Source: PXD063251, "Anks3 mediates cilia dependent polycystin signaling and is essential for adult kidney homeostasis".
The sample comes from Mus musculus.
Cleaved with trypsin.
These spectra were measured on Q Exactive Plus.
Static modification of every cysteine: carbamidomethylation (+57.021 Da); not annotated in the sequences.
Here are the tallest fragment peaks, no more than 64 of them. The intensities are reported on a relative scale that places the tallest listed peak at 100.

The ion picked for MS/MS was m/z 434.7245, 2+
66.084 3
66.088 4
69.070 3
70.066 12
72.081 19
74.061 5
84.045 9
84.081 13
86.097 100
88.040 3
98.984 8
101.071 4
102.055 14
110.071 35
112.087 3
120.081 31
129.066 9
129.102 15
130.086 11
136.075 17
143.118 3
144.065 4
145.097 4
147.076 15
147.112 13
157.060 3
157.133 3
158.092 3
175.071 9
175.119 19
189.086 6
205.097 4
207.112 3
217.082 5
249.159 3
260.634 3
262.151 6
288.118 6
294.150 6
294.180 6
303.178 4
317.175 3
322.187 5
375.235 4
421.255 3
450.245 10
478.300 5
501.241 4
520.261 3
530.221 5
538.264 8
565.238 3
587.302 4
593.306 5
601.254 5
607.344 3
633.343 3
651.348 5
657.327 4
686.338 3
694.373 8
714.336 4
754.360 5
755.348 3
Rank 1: SSSEALFK
Certainty: 99%
PTMs: none
Elemental formula: C38H61N9O14
Calculated monoisotopic mass: 867.4338 Da
Precursor mass error: +0.7 ppm
Explained intensity: 48%
Backbone bonds with an ion: 5 of 7
Protein match: Protein AF-9 (Mllt3, A2AM29)
Organism: Mus musculus
Interpreted peaks:
mz,ion
84.045,immonium E-H2O
84.081,immonium K-NH3
86.097,immonium L/I
102.055,immonium E
120.081,immonium F
129.102,y1-H2O
130.086,y1-NH3
147.076,a2
147.112,y1
157.060,b2-H2O
175.071,b2
288.118,SEA internal
294.180,y2
478.300,y4
607.344,y5
694.373,y6